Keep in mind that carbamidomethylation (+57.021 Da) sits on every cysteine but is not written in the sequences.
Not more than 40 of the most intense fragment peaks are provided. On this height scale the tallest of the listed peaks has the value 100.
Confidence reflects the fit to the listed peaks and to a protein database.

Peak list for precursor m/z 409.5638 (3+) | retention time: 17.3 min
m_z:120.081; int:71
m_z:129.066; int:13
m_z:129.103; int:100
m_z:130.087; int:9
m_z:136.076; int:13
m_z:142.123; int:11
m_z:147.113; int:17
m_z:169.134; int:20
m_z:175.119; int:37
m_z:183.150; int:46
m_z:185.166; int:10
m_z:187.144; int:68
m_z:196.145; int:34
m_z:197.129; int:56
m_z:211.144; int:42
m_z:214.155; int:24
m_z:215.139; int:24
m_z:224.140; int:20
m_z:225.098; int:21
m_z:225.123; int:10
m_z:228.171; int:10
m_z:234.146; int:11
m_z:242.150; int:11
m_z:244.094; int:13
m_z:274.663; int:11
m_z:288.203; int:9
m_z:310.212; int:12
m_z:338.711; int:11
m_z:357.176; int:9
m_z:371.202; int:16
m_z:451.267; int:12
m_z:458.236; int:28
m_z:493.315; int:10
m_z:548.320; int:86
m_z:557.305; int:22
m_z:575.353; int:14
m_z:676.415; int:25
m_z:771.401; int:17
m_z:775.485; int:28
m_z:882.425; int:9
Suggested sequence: ITLQDVVSHSK
Estimated probability: 0.99
Mods: none
Calculated monoisotopic mass: 1225.6667 Da
Precursor mass error: +2.4 ppm
Bond coverage: 7 of 10
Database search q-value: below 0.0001
Measured neutral mass: 1225.670 Da
Order not fixed by the main ion series: I1-T2, L3-Q4, D5-V6
Fragment assignments:
129.10: y1-H2O+
130.09: y1-NH3+
147.11: y1+
187.14: a2+
197.13: b2-H2O+
215.14: b2+
234.15: y2+
310.21: b3-H2O+
357.18: internal LQD
371.20: y3+
458.24: y4+
557.31: y5+
771.40: y7+
882.43: y8-NH3+
Probably co-isolated: QLPLVKPYLR, charge 3, m/z 409.59; its peaks: y1+ 175.12, b2+ 242.15, y2+ 288.20, y3+ 451.27, y4+ 548.32, y5+ 676.42, y6+ 775.49

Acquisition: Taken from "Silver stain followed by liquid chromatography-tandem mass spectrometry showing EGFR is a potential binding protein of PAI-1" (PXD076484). Source organism: Homo sapiens. Conditions of this sample: strain: Panc-1; material: pancreatic ductal adenocarcinoma cells; treatment: pull-down with bait Flag-PAI-1; extract: anti-Flag immunoprecipitate. Digested with trypsin. Peptides were fragmented with HCD and the spectra were recorded on Q Exactive Plus.